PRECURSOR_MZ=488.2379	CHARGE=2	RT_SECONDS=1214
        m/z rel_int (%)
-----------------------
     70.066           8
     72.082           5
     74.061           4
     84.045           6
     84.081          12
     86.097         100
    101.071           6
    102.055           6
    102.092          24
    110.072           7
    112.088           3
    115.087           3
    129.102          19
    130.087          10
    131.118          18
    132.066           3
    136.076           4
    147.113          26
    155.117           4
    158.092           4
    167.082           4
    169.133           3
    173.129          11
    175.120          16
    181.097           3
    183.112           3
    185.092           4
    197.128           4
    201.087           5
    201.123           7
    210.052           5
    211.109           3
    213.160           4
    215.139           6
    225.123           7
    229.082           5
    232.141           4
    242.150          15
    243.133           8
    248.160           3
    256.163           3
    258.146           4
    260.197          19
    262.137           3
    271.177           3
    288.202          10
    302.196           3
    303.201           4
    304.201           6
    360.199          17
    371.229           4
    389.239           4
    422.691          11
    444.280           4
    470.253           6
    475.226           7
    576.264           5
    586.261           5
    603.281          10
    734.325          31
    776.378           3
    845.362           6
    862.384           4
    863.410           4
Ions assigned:
175.120 y(1) +R
232.141 y(2) +G
360.199 y(3) +Q
475.226 y(4) +D
603.281 y(5) +Q
734.325 y(6) +M
862.384 y(7) +Q
242.150 b(2) +IQ
158.092 y(1)-NH3
586.261 y(5)-NH3
845.362 y(7)-NH3
422.691 y(7)-H2O++
225.123 b(2)-NH3
84.045 Q-NH3 immonium
86.097 L/I immonium
101.071 Q immonium
112.088 R-NH3 immonium
Plausible peptides:
1. IQMQDQGR: firm
PTMs: none
Formula: C38H66N14O14S
Precursor mass error: +0.9 ppm
Organism: Caenorhabditis elegans
Observed mass: 974.461 Da

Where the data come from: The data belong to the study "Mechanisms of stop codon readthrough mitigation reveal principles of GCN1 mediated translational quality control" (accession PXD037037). Species listed for the study: Caenorhabditis elegans and Homo sapiens. Enzyme: trypsin. Fragmentation: HCD; instrument: Q Exactive HF.